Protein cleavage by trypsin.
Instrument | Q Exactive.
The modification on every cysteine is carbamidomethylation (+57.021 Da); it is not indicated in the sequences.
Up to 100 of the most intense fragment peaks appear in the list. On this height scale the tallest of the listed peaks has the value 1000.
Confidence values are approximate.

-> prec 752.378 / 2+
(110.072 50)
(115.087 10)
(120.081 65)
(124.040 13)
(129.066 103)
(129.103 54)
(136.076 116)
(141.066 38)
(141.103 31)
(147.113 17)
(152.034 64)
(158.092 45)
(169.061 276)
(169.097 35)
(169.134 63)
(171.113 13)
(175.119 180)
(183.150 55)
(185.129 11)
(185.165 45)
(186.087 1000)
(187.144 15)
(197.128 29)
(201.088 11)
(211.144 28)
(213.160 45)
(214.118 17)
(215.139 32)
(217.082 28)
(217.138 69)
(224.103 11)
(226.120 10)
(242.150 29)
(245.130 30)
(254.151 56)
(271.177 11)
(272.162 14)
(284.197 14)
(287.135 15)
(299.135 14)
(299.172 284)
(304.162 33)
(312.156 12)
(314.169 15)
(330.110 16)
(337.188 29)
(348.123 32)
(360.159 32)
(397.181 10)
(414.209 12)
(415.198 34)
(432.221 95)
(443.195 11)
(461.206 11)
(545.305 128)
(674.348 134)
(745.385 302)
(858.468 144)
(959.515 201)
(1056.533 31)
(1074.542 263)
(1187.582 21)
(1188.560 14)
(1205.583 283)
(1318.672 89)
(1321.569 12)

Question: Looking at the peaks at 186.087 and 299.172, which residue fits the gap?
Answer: The peaks are 113.085 apart, matching leucine or isoleucine (L/I) with residue mass 113.084.

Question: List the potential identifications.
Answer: GQIMDTLAEIQER (0.99)

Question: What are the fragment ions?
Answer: 158.092 -> a2, 169.061 -> b2-NH3, 175.119 -> y1, 185.129 -> internal LA, 186.087 -> b2, 187.144 -> internal TL-CO, 197.128 -> internal TL-H2O, 201.088 -> internal AE, 215.139 -> internal TL, 217.082 -> internal DT, 217.138 -> internal IM-CO, 242.150 -> internal QI, 245.130 -> internal IM, 271.177 -> a3, 287.135 -> y2-NH3, 299.172 -> b3, 304.162 -> y2, 314.169 -> internal LAE, 330.110 -> internal MDT-H2O, 348.123 -> internal MDT, 360.159 -> internal IMD, 414.209 -> y3-H2O, 415.198 -> y3-NH3, 432.221 -> y3, 461.206 -> internal IMDT, 545.305 -> y4, 674.348 -> y5, 745.385 -> y6, 858.468 -> y7, 959.515 -> y8, 1056.533 -> y9-H2O, 1074.542 -> y9, 1187.582 -> y10-H2O, 1188.560 -> y10-NH3, 1205.583 -> y10, 1318.672 -> y11